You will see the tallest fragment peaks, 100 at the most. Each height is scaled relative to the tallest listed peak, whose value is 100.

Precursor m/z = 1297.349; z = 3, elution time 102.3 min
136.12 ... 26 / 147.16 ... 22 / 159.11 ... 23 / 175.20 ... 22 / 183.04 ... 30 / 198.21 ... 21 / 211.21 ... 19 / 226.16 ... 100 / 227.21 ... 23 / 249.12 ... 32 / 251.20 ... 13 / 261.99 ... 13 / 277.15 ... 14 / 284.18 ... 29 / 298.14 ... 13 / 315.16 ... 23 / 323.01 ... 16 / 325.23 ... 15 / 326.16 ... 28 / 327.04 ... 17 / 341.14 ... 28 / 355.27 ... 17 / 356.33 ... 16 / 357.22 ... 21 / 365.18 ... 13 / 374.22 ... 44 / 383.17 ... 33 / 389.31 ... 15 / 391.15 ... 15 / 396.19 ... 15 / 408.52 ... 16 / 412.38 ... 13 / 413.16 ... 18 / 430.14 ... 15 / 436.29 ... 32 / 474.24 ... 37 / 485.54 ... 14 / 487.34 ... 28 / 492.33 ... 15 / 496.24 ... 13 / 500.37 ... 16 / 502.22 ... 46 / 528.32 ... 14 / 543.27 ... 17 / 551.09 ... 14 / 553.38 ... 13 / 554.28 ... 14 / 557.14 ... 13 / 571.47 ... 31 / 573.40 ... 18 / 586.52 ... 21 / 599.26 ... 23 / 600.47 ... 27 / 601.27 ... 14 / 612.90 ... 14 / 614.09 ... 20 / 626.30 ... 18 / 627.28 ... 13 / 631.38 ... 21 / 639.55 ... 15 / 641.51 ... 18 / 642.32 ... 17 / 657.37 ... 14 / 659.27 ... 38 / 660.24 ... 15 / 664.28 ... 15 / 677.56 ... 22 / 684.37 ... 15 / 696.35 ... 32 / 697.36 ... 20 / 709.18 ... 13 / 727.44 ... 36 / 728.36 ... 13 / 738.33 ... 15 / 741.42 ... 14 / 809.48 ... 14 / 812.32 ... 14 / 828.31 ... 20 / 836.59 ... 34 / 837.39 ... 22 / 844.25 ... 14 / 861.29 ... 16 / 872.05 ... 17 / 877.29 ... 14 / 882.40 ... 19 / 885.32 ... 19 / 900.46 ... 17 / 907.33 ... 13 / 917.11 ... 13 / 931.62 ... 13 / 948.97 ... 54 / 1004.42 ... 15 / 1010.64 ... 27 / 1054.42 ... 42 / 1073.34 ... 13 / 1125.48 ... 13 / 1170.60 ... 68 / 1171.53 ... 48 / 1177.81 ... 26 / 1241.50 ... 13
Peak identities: [(147.16, "y1+ +K"), (374.22, "y3+ +NL"), (487.34, "y4+ +I"), (600.47, "y5+ +I"), (1170.60, "y10+"), (836.59, "y14++"), (948.97, "y16++ +PQ"), (1054.42, "y18++ +PL"), (277.15, "b2+ +YI"), (659.27, "b6+"), (357.22, "y3-NH3+"), (413.16, "b4-H2O+"), (738.33, "b7-H2O+"), (249.12, "a2+"), (159.11, "imm W"), (660.24, "b6+ M+1"), (1171.53, "y10+ M+1")]
Sequence: YIGPEVPKEDLIWQDPLPQPLYQPTQEDIINLK
Confidence: 90%
Mods: none
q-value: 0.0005
Order not shown by the fragments: Y1-I2, G3-V6, P7-D15, P16-L17, P18-Q19, P20-Q23, P24-D28, N31-L32

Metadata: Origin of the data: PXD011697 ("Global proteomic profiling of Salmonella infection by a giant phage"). The sample analysed here came from Salmonella phage SPN3US. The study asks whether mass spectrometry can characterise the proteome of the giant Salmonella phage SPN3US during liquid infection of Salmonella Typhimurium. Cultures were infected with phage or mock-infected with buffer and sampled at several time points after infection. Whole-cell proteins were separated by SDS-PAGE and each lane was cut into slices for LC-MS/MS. Sample details: material: cells; medium: M9CA medium with glucose. Peptides were produced with trypsin as the protease. Spectra from Orbitrap Fusion Lumos. The fragment scans are low resolution (about ±0.5 m/z).